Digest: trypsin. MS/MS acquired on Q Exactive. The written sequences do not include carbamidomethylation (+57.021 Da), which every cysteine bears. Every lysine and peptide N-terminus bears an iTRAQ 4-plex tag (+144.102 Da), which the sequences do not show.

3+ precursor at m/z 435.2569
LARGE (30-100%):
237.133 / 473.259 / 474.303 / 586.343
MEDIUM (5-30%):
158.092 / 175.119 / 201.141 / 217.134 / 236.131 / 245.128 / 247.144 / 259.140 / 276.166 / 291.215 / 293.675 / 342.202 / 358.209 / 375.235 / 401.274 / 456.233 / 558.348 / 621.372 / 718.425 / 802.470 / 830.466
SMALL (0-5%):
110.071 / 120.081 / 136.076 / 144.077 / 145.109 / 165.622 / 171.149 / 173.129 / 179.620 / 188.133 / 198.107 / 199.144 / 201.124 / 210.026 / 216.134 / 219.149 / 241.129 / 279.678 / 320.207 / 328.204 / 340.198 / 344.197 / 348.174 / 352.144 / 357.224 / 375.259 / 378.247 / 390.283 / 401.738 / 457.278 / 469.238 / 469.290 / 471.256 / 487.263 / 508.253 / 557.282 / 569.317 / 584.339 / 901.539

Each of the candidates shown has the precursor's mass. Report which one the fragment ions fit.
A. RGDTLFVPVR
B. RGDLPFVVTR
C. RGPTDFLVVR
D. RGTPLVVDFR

B, that is, RGDLPFVVTR. Tally of matched b and y ions: 5 for A, 13 for B, 2 for C and 2 for D.

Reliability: confident, 99%
Fragment annotation: 237.13: b3^2, 473.26: b3, 474.30: y4, 586.34: b4, 621.37: y5, 375.24: y3, 175.12: y1, 259.14: y2-NH3, 293.68: b4^2, 342.20: b5^2, 802.47: a6, 276.17: y2, 456.23: b3-NH3, 217.13: PF-CO internal, 718.43: y6, 245.13: PF internal, 158.09: y1-NH3, 247.14: FV internal, 358.21: y3-NH3, 830.47: b6, 558.35: a4, 219.15: FV-CO internal, 344.20: PFV internal, 171.15: VV-CO internal, 120.08: imm F, 569.32: b4-NH3, 201.12: VT internal, 145.11: cleaved tag, 199.14: VV internal, 173.13: VT-CO internal, 457.28: y4-NH3, 357.22: y3-H2O, 179.62: b2^2